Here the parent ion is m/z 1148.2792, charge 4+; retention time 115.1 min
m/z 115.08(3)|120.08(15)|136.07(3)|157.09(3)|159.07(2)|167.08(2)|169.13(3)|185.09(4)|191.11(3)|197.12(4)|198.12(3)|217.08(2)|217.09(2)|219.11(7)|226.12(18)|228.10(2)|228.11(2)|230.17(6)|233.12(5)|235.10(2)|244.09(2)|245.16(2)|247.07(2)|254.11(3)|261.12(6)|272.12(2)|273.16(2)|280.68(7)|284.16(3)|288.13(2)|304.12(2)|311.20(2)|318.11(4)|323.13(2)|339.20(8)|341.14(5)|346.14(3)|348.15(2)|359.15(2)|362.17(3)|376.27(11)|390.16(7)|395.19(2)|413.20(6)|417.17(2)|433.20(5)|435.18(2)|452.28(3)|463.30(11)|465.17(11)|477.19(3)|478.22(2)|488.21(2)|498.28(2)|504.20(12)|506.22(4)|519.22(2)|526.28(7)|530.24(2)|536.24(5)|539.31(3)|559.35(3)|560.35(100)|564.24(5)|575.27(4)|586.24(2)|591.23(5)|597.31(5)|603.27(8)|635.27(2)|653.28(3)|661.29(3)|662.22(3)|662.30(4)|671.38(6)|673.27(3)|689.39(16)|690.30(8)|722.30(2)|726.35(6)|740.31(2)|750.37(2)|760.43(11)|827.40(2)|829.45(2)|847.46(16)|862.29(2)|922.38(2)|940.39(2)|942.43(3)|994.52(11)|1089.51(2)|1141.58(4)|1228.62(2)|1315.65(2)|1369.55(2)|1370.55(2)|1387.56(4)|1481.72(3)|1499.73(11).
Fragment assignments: y1 +K[TMT6plex] at 376.27 | y2 +S at 463.30 | y3 +P at 560.35 | y3++ at 280.68 | y4 +E at 689.39 | y5 +A at 760.43 | y6 +S at 847.46 | y7 +F at 994.52 | y8 +F at 1141.58 | y9 +S at 1228.62 | y10 +S at 1315.65 | y12 +PS at 1499.73 | y12++ at 750.37 | b2 +FA at 219.11 | b4 +MD at 465.17 | b5 +V at 564.24 | b6 +P at 661.29 | b10 at 1089.51 | y4-H2O at 671.38 | y6-H2O at 829.45 | y12-H2O at 1481.72 | a2 at 191.11 | a5 at 536.24 | internal SP-CO at 157.09 | internal SA at 159.07 | internal SP-H2O at 167.08 | internal VP-CO at 169.13 | internal SP at 185.09 | internal VP at 197.12 | internal PQ-CO at 198.12 | internal SE at 217.08 | internal SF-H2O at 217.09 | internal PQ at 226.12 | internal PY-CO at 233.12 | internal SF at 235.10 | internal EN at 244.09 | internal MD at 247.07 | internal PSS-H2O at 254.11 | internal PY at 261.12 | internal PSS at 272.12 | internal PVS at 284.16 | internal AMD at 318.11 | internal PQI at 339.20 | internal DPQ at 341.14 | internal MDV at 346.14 | internal SPY at 348.15 | internal PSSS at 359.15 | internal PYE at 390.16 | internal PVSE at 413.20 | internal AMDV at 417.17 | internal FSAE at 435.18 | internal PQII at 452.28 | internal SPYE at 477.19 | internal PYEN at 504.20 | internal YENV at 506.22 | internal PVSEL at 526.28 | internal PQIIS at 539.31 | internal PVSELA at 597.31 | internal PYENV at 603.27 | internal PSSSFF at 653.28 | imm(F) at 120.08 | imm(Y) at 136.07 | tag ion at 230.17
Sequence: FAMDVPVSELAETDENSDPQIISPYENVPSSSFFSAEPSK[TMT6plex]
Est. probability: 90%
Modifications: a TMT 6/10/11-plex tag on K40 | Elemental formula: C200[13C]4H306N45[15N]O72S | Theoretical neutral mass: 4589.1522 Da | Precursor error: -14.1 ppm | Matched intensity: 81% | Taxon: Mus musculus | Observed mass: 4589.088 Da | Residues whose order the peaks leave open: F1-A2, M3-D4, V7-L10, A11-V28, P29-S30

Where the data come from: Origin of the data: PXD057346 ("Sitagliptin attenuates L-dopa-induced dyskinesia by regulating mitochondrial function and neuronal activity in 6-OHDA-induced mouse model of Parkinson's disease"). Organism of origin: Mus musculus. enzyme=trypsin. Fragmentation by HCD; spectra measured on Orbitrap Exploris 240.